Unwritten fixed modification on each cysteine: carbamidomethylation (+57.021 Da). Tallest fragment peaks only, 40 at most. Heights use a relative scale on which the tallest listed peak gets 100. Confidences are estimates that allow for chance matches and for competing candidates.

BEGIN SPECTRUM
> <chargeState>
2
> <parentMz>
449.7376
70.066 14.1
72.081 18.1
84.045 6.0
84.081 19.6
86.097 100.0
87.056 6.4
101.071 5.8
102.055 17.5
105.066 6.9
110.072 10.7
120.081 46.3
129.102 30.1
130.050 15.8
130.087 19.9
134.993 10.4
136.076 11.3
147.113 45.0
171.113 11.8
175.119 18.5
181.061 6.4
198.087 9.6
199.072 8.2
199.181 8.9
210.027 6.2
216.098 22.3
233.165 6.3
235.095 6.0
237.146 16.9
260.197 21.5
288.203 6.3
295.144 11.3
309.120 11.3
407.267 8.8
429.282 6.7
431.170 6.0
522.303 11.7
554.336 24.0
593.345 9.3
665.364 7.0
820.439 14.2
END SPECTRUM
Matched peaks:
* 84.045 = immonium Q-NH3
* 84.081 = immonium K-NH3
* 86.097 = immonium L/I
* 101.071 = immonium Q
* 102.055 = a1
* 120.081 = immonium F
* 129.102 = y1-H2O
* 130.050 = b1
* 130.087 = y1-NH3
* 147.113 = y1
* 198.087 = internal SQ-H2O
* 199.072 = b2-H2O
* 216.098 = internal SQ
* 260.197 = y2
* 295.144 = internal FF
* 407.267 = y3
* 554.336 = y4
* 665.364 = y5-NH3
Call: [Acetyl]-SSQFFLK (99%)
PTMs: acetylation on the N-terminus
Formula: C43H63N9O12
Calculated mass: 897.4596 Da
Explained intensity: 65%
Bond coverage: 5 of 6
Protein: Eukaryotic translation initiation factor 2A (YGR054W, P53235)
Residues the ladder does not order: S2-Q3

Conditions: Species in the dataset: Chlamydomonas reinhardtii and Saccharomyces cerevisiae. The sample: material: cell lysate; medium: full medium with 2% glucose; extract: GFP-Trap co-immunoprecipitation, on-bead tryptic digest. Enzymatic digestion was performed using trypsin. MS instrument: Q Exactive HF. Fragment m/z values are singly charged equivalents where a charge could be assigned, and as recorded otherwise.